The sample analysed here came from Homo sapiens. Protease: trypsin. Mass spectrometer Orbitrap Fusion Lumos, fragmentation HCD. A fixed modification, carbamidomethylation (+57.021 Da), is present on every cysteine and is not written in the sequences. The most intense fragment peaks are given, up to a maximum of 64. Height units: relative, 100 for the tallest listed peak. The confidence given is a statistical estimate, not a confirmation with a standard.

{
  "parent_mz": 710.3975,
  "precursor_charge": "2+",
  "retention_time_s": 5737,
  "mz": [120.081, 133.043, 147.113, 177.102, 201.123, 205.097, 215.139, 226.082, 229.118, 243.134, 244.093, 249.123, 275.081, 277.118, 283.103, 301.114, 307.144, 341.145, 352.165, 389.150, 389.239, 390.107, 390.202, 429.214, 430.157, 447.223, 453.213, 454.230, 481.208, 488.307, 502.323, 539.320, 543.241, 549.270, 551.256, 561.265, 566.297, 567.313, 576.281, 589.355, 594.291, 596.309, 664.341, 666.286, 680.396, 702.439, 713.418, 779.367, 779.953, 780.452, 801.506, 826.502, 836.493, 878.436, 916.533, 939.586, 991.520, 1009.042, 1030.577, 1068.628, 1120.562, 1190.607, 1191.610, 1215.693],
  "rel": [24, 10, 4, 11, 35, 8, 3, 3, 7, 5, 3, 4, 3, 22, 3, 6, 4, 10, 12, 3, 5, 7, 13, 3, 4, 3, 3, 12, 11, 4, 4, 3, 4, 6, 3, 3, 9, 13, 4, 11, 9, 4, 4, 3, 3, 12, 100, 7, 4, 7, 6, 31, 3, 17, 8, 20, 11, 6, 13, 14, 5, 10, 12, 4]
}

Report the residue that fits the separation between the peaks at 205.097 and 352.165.
The residue matching the gap of 147.068 is phenylalanine (F), residue mass 147.068.

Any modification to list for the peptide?
No, none.

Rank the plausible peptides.
GFFELIPQDLIK [near certain]

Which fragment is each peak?
* 147.11 = y(1)
* 488.31 = y(4)
* 713.42 = y(6)
* 826.50 = y(7)
* 939.59 = y(8)
* 1068.63 = y(9)
* 1215.69 = y(10)
* 205.10 = b(2)
* 352.17 = b(3)
* 481.21 = b(4)
* 594.29 = b(5)
* 576.28 = b(5)-H2O
* 177.10 = a(2)
* 453.21 = a(4)
* 566.30 = a(5)
* 201.12 = int(DL-CO)
* 215.14 = int(EL-CO)
* 229.12 = int(DL)
* 243.13 = int(EL)
* 244.09 = int(QD)
* 249.12 = int(FE-CO)
* 277.12 = int(FE)
* 341.15 = int(PQD)
* 390.20 = int(FEL)
* 454.23 = int(IPQD)
* 567.31 = int(PQDLI)
* 120.08 = imm F

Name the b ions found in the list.
b2, b3, b4 and b5.

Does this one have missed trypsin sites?
None.

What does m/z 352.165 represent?
The peak at m/z 352.165 is the ion b(3), which here means the first 3 residues (GFF), charge 1+.

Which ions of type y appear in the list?
y1, y4, y6, y7, y8, y9 and y10.